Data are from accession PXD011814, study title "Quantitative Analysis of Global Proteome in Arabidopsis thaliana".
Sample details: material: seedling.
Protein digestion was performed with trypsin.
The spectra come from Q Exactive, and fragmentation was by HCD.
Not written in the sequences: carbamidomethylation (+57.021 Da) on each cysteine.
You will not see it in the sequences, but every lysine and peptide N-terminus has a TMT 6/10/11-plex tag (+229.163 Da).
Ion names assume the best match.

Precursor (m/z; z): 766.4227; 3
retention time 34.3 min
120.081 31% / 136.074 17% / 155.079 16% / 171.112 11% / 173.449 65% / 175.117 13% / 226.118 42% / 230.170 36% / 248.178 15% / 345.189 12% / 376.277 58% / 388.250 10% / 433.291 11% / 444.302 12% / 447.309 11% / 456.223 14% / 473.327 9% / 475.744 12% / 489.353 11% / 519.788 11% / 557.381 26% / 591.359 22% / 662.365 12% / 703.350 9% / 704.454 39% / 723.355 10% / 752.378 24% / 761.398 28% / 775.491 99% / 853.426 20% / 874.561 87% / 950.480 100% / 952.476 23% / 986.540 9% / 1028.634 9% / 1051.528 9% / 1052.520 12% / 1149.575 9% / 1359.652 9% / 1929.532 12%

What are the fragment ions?
376.277 (y1 +K) | 752.378 (y4 +CSQ[Deamidated]) | 853.426 (y5 +T) | 950.480 (y6 +P) | 475.744 (y6^2) | 1051.528 (y7 +T) | 444.302 (b2 +TI) | 557.381 (b3 +L) | 704.454 (b4 +F) | 775.491 (b5 +A) | 874.561 (b6 +V) | 1028.634 (b8 +PG) | 703.350 (y11-H2O^2) | 171.112 (AV internal) | 226.118 (PGA internal) | 120.081 (F immonium) | 230.170 (intact tag)

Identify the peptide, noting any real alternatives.
1) TILFAVPGAFTPTCSQ[Deamidated]K (confidence 0.95)

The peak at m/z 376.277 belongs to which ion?
m/z: 376.277 | Ion: y1 | Description: the last residue (K), charge 1+

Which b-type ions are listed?
b2, b3, b4, b5, b6 and b8.

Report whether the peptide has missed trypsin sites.
Missed sites: 0.